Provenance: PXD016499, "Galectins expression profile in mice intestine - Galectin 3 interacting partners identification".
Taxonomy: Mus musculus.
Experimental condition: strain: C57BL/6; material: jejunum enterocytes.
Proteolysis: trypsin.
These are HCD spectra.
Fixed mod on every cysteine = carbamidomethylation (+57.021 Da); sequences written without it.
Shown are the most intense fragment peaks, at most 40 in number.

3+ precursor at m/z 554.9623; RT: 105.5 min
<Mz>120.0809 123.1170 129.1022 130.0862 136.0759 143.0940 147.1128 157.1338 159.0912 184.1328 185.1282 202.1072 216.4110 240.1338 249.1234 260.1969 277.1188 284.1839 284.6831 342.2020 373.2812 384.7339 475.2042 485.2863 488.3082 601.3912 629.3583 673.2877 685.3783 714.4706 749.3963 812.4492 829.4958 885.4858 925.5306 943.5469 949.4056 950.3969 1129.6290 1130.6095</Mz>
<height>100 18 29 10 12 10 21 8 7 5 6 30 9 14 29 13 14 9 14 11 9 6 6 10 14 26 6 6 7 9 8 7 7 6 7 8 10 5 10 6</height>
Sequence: FEEKWNDILDLLK 0.99
PTMs: none | Precursor error: -0.8 ppm | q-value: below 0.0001 | Observed mass: 1661.865 Da | Order not fixed by the main ion series: F1-E2
Ion assignments: 120.0809 is Imm-F, 129.1022 is y1-H2O, 130.0862 is y1-NH3, 147.1128 is y1, 159.0912 is Imm-W, 249.1234 is a2, 260.1969 is y2, 277.1188 is b2, 342.2020 is int. DIL, 373.2812 is y3, 475.2042 is b7(2+), 488.3082 is y4, 601.3912 is y5, 629.3583 is y10(2+), 685.3783 is y11-NH3(2+), 714.4706 is y6, 749.3963 is y12-H2O(2+), 829.4958 is y7, 925.5306 is y8-H2O, 943.5469 is y8, 949.4056 is b7, 1129.6290 is y9